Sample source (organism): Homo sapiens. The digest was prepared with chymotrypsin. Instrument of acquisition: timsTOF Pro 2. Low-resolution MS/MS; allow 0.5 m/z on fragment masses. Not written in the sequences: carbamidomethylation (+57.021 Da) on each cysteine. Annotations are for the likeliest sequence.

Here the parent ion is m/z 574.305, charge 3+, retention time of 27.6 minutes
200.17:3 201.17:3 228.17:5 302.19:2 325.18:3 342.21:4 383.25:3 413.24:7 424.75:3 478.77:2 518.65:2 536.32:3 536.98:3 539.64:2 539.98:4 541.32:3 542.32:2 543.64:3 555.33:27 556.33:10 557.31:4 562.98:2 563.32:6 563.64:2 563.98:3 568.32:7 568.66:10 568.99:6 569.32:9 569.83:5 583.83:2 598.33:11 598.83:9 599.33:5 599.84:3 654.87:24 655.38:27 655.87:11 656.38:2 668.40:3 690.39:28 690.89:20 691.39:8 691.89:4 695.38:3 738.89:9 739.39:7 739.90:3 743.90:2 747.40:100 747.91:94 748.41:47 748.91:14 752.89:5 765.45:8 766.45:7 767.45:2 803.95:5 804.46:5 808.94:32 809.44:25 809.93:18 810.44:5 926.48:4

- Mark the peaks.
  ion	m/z
y2	302.19
y4	555.33
y5	668.40
y6	765.45
y8^2+	541.32
y9^2+	598.33
y10^2+	654.87
y11^2+	690.39
y13^2+	803.95
b2	228.17
b3	342.21
b4	413.24
b8^2+	478.77
b10^2+	583.83
b3-NH3	325.18
a2	200.17
y12^2+ or y6-H2O	747.40
precursor-H2O^3+	568.66
y4 13C	556.33

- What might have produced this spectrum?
  NLNAINRCPLPRPW
ID confidence: 0.99

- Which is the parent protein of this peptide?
  Fructose-bisphosphate aldolase C (ALDOC, P09972), residues 283 to 296.

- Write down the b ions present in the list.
  b2, b3, b4, b8 and b10.

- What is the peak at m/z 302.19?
  m/z 302.19 is labelled y2, which refers to the last 2 residues (PW), charge 1+.

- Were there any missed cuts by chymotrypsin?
  The count is 1, after L2.